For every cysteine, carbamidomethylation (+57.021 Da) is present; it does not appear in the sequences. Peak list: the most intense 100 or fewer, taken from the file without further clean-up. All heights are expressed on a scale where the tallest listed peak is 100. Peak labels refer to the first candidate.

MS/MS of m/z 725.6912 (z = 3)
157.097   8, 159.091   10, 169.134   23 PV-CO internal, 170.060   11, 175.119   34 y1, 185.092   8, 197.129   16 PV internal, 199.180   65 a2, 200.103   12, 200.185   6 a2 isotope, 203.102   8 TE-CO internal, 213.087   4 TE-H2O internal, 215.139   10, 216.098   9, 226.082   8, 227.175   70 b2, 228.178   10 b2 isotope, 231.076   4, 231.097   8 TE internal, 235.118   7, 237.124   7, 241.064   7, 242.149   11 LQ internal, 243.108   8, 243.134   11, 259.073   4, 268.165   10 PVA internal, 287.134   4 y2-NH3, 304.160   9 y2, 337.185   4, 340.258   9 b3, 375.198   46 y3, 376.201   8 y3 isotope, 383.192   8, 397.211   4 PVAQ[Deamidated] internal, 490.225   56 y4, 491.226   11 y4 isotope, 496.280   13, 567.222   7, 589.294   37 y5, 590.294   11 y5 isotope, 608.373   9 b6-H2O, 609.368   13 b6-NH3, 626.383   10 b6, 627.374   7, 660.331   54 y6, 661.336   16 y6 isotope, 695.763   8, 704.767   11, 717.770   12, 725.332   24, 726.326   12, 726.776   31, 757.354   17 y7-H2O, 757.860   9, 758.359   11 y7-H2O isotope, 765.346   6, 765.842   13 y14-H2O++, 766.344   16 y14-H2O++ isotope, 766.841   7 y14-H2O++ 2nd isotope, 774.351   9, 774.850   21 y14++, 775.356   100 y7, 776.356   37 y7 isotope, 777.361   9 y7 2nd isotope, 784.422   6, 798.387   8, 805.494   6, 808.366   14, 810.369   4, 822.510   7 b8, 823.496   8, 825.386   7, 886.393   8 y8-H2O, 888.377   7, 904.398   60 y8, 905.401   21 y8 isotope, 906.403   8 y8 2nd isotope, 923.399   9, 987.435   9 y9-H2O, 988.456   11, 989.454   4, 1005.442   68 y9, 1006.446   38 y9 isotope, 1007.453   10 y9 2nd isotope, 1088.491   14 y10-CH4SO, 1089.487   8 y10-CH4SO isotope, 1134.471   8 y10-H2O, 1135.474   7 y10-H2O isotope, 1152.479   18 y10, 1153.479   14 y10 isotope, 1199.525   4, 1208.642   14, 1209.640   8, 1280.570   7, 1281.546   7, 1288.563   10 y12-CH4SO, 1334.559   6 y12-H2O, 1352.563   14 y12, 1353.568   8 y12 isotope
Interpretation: ILLQGTPVAQ[Deamidated]M[Oxidation]TEDAVDAER isolated at M+1, probability 0.85
Modified residues: deamidation on Q10 and oxidation on M11; Calculated mass: 2173.0573 Da; Matched intensity: 73%; Protein match: Complement C3 (C3, P01024); Stretches of unproven order: Q4-T6, P7-V8, A9-Q10

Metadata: Organism(s): Homo sapiens. Sample details: material: depleted plasma; treatment: adalimumab; clinical group: axial spondyloarthritis, non-responder. Digestion of the proteins employed trypsin. Measured on Q Exactive HF.